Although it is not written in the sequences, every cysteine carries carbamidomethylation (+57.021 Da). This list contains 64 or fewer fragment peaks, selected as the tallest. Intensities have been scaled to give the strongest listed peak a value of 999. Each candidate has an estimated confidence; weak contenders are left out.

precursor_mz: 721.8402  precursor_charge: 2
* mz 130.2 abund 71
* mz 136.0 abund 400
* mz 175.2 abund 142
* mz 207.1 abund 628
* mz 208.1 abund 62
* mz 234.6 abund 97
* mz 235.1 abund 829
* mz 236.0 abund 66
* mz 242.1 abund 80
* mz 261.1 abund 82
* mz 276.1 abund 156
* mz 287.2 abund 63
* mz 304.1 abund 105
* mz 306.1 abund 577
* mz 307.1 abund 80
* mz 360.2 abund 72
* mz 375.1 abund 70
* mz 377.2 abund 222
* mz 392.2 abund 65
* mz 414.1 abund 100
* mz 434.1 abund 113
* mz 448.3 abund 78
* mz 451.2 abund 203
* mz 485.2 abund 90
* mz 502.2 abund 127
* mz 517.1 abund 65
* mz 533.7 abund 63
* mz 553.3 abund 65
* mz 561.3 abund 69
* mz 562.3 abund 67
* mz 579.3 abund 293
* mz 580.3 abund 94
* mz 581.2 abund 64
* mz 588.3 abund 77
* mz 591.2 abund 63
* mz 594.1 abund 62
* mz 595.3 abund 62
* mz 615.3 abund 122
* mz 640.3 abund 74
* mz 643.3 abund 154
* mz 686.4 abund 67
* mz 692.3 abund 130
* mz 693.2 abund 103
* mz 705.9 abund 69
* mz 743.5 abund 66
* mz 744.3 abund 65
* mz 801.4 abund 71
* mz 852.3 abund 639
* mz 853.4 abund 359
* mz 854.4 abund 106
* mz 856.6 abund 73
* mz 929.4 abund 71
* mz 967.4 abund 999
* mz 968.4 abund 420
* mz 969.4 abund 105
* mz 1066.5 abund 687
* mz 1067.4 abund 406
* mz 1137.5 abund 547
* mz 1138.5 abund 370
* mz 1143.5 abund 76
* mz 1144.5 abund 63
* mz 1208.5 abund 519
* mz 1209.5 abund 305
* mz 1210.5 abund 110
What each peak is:
175.2 y1 +R
304.1 y2 +E
451.2 y3 +F
579.3 y4 +Q
692.3 y5 +I
852.3 y6 +C
967.4 y7 +D
1066.5 y8 +V
533.7 y8^2
1137.5 y9 +A
1208.5 y10 +A
686.4 y11^2 +Y
235.1 b2 +AY
306.1 b3 +A
377.2 b4 +A
591.2 b6 +VD
287.2 y2-NH3
434.1 y3-NH3
561.3 y4-H2O
207.1 a2
448.3 a5
136.0 imm. Y
580.3 y4+i
853.4 y6+i
968.4 y7+i
1067.4 y8+i
1138.5 y9+i
1209.5 y10+i
First choice: AYAAVDCIQFER (99%)
Elemental formula: C63H95N17O20S
Precursor error: -0.1 ppm
Bond coverage: 11 of 11
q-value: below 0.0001
Species: Trichodesmium erythraeum

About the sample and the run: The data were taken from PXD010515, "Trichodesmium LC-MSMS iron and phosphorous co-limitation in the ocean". The specimen is from Trichodesmium erythraeum IMS101. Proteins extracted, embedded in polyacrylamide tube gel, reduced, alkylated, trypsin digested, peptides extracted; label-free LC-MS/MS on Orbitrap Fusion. Sample details: strain: IMS101. Cleavage enzyme: trypsin. For these measurements the instrument was Orbitrap Fusion. The fragment scans are low resolution (about ±0.5 m/z).